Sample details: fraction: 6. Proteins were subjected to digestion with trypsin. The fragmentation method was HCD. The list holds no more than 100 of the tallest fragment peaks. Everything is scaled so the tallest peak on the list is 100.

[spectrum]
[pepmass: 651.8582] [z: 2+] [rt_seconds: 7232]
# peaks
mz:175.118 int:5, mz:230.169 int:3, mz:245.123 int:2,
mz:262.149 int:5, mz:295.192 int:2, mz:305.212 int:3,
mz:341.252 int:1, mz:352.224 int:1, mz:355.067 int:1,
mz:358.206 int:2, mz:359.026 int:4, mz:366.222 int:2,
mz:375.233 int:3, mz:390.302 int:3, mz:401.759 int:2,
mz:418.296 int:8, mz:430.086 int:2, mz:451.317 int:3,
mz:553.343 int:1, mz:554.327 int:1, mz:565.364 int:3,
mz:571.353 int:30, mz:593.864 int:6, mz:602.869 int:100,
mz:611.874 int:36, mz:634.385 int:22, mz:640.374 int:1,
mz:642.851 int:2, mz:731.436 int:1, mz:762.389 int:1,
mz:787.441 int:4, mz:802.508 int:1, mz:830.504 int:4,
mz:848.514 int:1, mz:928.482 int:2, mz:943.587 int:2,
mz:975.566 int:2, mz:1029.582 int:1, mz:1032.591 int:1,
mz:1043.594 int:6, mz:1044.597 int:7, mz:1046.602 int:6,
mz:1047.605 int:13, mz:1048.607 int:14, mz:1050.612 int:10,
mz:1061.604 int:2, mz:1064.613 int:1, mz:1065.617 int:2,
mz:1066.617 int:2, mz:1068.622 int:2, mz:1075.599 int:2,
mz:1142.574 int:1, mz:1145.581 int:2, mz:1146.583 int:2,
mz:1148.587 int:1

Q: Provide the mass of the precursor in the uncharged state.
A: From (m/z − 1.00728) × 2 we get 1301.702 Da.

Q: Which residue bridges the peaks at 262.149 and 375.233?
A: The step is 113.084; leucine or isoleucine (L/I) has residue mass 113.084 and matches it.

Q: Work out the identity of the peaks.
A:
m/z 175.118: y1
m/z 262.149: y2
m/z 375.233: y3
m/z 571.353: y5
m/z 418.296: b1
m/z 565.364: b2
m/z 928.482: b5
m/z 245.123: y2-NH3
m/z 358.206: y3-NH3
m/z 553.343: y5-H2O
m/z 554.327: y5-NH3
m/z 640.374: y6-H3PO4
m/z 787.441: y7-H3PO4
m/z 634.385: b3-H3PO4
m/z 731.436: b4-H3PO4
m/z 830.504: b5-H3PO4
m/z 943.587: b6-H3PO4
m/z 390.302: a1
m/z 602.869: parent-H3PO4^2+
m/z 642.851: parent-H2O^2+
m/z 305.212: intact tag

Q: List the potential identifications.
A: [TMTpro]-LFS[Phospho]PVISR 99%

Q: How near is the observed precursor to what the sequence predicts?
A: Theoretical m/z 651.8607; mass error -3.9 ppm.